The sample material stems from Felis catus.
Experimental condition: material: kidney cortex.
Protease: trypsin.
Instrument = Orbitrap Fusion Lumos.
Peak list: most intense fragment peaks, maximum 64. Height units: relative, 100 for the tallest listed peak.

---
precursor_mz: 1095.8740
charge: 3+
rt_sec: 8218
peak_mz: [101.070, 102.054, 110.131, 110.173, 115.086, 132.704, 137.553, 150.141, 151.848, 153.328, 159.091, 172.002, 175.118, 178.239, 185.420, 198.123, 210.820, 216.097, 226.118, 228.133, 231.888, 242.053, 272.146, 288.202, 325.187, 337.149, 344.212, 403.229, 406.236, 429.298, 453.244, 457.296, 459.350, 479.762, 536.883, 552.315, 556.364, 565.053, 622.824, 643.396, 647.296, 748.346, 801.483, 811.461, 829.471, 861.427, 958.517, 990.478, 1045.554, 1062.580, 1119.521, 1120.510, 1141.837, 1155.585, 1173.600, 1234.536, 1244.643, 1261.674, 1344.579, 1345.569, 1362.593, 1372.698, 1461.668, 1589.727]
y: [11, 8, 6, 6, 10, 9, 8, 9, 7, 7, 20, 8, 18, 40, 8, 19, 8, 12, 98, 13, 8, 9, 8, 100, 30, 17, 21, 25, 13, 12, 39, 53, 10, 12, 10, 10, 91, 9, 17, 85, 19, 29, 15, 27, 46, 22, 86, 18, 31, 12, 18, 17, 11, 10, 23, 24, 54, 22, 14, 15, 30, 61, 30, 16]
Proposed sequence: [TMT6plex]-NLVSWESQAQPQVQVQDEEITEDDLR
Reliability: very high
Not ruled out: -
Modified residues: a TMT 6/10/11-plex tag on the N-terminus
Molecular formula: C137[13C]4H222N37[15N]O52
Bond coverage: 22 of 25
Species: Felis catus
Precursor neutral mass: 3284.600 Da
Labelled peaks:
- 288.202: y2
- 226.118: internal-QP
- 556.364: b3
- 958.517: b6
- 643.396: b4
- 1372.698: b10
- 1244.643: b9
- 457.296: b2
- 829.471: b5
- 453.244: internal-QPQV
- 1045.554: b7
- 1461.668: y12
- 325.187: internal-PQV
- 1362.593: y11
- 748.346: y6
- 811.461: b5-H2O
- 403.229: y3
- 1234.536: y10
- 1173.600: b8
- 861.427: y7
- 344.212: b1
- 159.091: Imm-W
- 198.123: internal-QP-CO
- 647.296: y5
- 1119.521: y9
- 990.478: y8
- 175.118: y1
- 1589.727: y13
- 801.483: a5
- 1345.569: y11-NH3
- 1344.579: y11-H2O
- 228.133: internal-QV
- 429.298: a2
- 216.097: internal-SQ
- 101.070: Imm-Q
- 552.315: internal-PQVQV
- 1155.585: b8-H2O
- 102.054: Imm-E